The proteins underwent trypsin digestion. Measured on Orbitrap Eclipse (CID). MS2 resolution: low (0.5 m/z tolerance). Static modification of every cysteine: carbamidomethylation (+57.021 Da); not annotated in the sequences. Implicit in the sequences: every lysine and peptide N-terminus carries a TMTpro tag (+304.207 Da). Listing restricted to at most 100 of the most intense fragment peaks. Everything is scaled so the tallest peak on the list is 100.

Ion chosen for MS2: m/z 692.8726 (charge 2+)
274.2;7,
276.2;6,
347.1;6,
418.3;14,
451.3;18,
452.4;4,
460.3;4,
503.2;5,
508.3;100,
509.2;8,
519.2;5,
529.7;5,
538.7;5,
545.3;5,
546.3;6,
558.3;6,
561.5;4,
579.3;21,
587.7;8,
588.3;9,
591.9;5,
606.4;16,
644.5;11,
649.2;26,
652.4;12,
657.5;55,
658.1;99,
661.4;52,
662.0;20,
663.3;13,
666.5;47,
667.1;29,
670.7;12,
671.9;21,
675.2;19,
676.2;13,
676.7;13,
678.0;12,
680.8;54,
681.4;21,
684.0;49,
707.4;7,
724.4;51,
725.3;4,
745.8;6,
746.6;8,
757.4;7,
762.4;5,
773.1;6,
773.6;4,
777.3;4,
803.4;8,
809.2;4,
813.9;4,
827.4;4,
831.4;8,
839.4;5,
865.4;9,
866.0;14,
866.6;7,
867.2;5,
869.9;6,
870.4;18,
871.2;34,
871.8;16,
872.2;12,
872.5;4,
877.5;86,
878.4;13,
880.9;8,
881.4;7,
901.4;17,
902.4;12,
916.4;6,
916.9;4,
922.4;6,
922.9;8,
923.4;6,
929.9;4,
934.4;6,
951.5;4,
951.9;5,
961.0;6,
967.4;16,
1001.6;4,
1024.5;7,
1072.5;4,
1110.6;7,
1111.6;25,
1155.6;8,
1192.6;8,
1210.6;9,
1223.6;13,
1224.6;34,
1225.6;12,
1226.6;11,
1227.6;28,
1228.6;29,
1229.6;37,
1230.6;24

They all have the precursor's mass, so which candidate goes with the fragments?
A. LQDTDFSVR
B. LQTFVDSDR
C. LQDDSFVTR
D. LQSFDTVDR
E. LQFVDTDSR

Answer A: LQDTDFSVR.

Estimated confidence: 99%
Peak assignments: y2 (274.2) | b1 (418.3) | y4 (508.3) | y4+i (509.2) | b2 (546.3) | b3-17 (644.5) | b3 (661.4) | prec-18^2 (684.0) | y6 (724.4) | y6+i (725.3) | b4 (762.4) | y7 (839.4) | b5 (877.5) | b5+i (878.4) | y8 (967.4) | b6 (1024.5) | b7 (1111.6) | b8-18 (1192.6) | b8 (1210.6)